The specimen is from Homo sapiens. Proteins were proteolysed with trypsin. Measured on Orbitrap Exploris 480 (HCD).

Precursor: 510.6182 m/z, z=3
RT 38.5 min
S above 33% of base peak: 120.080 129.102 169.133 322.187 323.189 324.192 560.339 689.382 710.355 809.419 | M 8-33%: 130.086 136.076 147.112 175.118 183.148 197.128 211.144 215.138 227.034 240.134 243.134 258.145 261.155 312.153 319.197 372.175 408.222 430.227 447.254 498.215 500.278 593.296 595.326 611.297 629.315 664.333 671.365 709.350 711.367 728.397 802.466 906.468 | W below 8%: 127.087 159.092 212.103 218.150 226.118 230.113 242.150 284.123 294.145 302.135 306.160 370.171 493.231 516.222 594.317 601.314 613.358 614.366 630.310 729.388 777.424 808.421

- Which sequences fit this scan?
  EKEELVLELQTAK
P(correct): 99%
Alternatives: none

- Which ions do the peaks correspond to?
  y1-H2O 129.102
y1-NH3 130.086
y1 147.112
y2 218.150
b2-H2O 240.134
b2 258.145
b5-H2O++ 306.160
y3 319.197
int. EEL 372.175
y4-NH3 430.227
y4 447.254
b4-H2O 498.215
b4 516.222
y5 560.339
b5-H2O 611.297
b5 629.315
y6-H2O 671.365
y6 689.382
b6-NH3 711.367
y7 802.466

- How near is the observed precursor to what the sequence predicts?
  -1.4 ppm, based on a calculated m/z of 510.6189.

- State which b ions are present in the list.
  b2, b4 and b5.